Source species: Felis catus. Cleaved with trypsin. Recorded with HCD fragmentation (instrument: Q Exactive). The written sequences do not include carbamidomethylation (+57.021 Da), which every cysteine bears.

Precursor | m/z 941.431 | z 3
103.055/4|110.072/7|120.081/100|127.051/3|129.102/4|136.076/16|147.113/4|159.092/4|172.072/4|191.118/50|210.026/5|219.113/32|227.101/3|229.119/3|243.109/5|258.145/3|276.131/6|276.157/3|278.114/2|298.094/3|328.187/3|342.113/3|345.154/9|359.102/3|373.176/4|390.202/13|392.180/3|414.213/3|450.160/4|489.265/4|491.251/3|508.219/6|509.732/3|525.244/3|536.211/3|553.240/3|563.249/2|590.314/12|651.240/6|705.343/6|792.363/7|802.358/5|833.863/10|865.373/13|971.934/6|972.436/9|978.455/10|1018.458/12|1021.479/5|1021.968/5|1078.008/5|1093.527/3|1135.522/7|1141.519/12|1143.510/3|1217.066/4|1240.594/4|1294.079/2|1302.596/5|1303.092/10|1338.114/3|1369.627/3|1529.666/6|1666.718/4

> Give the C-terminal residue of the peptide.
Lysine (K)

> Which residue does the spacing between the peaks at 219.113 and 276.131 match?
The residue mass of glycine (G) is 57.021, which matches the gap of 57.018.

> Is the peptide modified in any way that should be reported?
Negative.

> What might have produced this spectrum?
- FAGNYDLVYLHCEVYLCDTVNEK, 0.99

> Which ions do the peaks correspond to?
110.072 = imm. H | 120.081 = imm. F | 129.102 = y1-H2O | 136.076 = imm. Y | 147.113 = y1 | 172.072 = internal GN | 191.118 = a2 | 219.113 = b2 | 229.119 = internal DL | 243.109 = internal AGN | 258.145 = y2-H2O | 276.131 = b3 | 276.157 = y2 | 278.114 = internal NY | 298.094 = internal HC | 328.187 = internal DLV | 373.176 = y3-NH3 | 390.202 = y3 | 392.180 = internal YDL | 414.213 = internal YLH | 450.160 = internal GNYD | 489.265 = y4 | 491.251 = internal YDLV | 525.244 = a5 | 536.211 = b5-NH3 | 553.240 = b5 | 590.314 = y5 | 651.240 = b6-NH3 | 705.343 = y6 | 833.863 = y13++ | 865.373 = y7 | 971.934 = y15++ | 972.436 = y15++ isotope | 978.455 = y8 | 1021.479 = y16++ | 1078.008 = y17++ | 1135.522 = y18++ | 1141.519 = y9 | 1217.066 = b20++ | 1240.594 = y10 | 1294.079 = y21-NH3++ | 1302.596 = y21++ | 1303.092 = y21++ isotope | 1338.114 = y22++ | 1369.627 = y11 | 1529.666 = y12 | 1666.718 = y13

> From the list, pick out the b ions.
b2, b3, b5 and b20.